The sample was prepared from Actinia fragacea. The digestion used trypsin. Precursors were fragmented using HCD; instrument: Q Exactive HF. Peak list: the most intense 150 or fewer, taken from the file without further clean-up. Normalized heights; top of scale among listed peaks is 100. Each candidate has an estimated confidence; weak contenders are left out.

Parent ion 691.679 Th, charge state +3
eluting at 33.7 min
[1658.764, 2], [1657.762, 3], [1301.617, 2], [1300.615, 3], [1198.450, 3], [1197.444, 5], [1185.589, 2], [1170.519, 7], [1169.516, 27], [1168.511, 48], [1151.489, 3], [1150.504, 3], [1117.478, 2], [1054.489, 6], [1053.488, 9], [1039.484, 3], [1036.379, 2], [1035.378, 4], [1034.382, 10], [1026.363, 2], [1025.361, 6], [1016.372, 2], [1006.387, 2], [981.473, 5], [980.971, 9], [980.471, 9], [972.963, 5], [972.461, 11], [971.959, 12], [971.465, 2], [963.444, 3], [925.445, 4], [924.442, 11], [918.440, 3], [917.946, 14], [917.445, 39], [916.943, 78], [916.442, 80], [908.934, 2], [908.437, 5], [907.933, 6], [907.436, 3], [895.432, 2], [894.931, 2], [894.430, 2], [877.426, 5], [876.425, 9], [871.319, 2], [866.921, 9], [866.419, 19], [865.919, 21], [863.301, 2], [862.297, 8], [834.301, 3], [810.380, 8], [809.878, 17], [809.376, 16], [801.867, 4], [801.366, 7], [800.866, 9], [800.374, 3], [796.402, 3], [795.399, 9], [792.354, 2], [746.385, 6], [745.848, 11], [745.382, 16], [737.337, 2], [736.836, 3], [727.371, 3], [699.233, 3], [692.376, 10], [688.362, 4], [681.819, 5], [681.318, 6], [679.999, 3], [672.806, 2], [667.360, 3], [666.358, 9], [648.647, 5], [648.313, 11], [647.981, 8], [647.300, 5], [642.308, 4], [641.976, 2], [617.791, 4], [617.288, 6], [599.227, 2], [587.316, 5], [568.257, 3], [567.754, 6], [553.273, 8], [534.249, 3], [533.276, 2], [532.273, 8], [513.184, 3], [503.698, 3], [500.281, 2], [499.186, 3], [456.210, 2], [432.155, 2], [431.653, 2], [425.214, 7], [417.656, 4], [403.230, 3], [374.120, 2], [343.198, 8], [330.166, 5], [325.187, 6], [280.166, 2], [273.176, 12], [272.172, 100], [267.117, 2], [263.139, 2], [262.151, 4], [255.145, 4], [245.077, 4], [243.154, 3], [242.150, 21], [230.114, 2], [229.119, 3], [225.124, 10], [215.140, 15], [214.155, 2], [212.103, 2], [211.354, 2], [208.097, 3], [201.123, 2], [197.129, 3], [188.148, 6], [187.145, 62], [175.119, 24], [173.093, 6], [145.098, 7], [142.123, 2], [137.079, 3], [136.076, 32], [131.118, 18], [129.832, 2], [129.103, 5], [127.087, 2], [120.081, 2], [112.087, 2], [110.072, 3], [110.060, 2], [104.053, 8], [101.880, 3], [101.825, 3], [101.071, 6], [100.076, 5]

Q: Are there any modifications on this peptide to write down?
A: No, none.

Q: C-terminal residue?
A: Arginine [R].

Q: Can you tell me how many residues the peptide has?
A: Number of residues: 17.

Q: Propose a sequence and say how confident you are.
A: IQTLQQQVSERDDEIDR (confidence 99%)

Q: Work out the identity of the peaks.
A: Q immonium = 101.071, R-NH3 immonium = 112.087, y_1 = 175.119, a_2 = 214.155, b_2-NH3 = 225.124, b_2 = 242.150, b_2 M+1 = 243.154, b_3-H2O = 325.187, b_3 = 343.198, y_3 = 403.230, y_4 = 532.273, y_4 M+1 = 533.276, y_9^2+ = 567.754, y_9^2+ M+1 = 568.257, y_10^2+ = 617.288, y_10^2+ M+1 = 617.791, y_5 = 647.300, y_11-NH3^2+ = 672.806, y_11^2+ = 681.318, y_11^2+ M+1 = 681.819, y_12-NH3^2+ = 736.836, y_12-NH3^2+ M+1 = 737.337, y_13-H2O^2+ = 800.374, y_13-NH3^2+ = 800.866, y_13-NH3^2+ M+1 = 801.366, y_13-NH3^2+ M+2 = 801.867, y_13^2+ = 809.376, y_13^2+ M+1 = 809.878, y_13^2+ M+2 = 810.380, y_14^2+ = 865.919, y_14^2+ M+1 = 866.419, y_14^2+ M+2 = 866.921, y_15-H2O^2+ = 907.436, y_15-NH3^2+ = 907.933, y_15-NH3^2+ M+1 = 908.437, y_15-NH3^2+ M+2 = 908.934, y_15^2+ = 916.442, y_15^2+ M+1 = 916.943, y_15^2+ M+2 = 917.445, y_15^2+ M+3 = 917.946, y_16-H2O^2+ = 971.465, y_16-NH3^2+ = 971.959, y_16-NH3^2+ M+1 = 972.461, y_16-NH3^2+ M+2 = 972.963, y_16^2+ = 980.471, y_16^2+ M+1 = 980.971, y_16^2+ M+2 = 981.473, y_9-NH3 = 1117.478

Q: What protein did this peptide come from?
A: GRIP and coiled-coil domain-containing protein 2-like (LOC116301995, A0A6P8IJG5, Actinia tenebrosa), residues 2501 to 2517.

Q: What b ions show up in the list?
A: b2 and b3.